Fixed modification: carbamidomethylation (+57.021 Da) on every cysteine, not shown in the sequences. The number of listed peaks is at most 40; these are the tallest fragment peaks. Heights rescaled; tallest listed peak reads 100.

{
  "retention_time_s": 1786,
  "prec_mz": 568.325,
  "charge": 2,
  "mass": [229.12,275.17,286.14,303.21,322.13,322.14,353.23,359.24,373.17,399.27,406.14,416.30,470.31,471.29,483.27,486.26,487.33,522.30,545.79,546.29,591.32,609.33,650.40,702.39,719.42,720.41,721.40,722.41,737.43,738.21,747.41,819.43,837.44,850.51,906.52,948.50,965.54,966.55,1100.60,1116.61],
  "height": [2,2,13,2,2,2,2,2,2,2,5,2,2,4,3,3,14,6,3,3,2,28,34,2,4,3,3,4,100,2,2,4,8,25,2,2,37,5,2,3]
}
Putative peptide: GLDISYALRK
ID confidence: high
Close rivals: n/a
Cleavages seen: 7 of 9
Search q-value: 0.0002
Protein: Ketol-acid reductoisomerase (NADP(+)) (ilvC, P58256)
Neutral mass: 1134.635 Da
Order not fixed by the main ion series: G1-L2, R9-K10
Ion assignments: 303.21 [y2], 416.30 [y3], 487.33 [y4], 650.40 [y5], 737.43 [y6], 850.51 [y7], 965.54 [y8], 483.27 [y8++], 286.14 [b3], 486.26 [b5], 399.27 [y3-NH3], 470.31 [y4-NH3], 719.42 [y6-H2O], 720.41 [y6-NH3], 948.50 [y8-NH3], 229.12 [internal-LD]

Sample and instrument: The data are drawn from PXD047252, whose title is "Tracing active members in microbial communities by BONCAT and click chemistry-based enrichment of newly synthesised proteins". Organisms in this study: Saccharomyces cerevisiae and Escherichia coli str. K-12 substr. W3110. Sample conditions: extract: newly synthesised protein eluate (amino acid-blocked streptavidin beads). Peptides were generated by digestion with trypsin. Tandem mass spectra were obtained on Bruker Daltonics timsTOF series.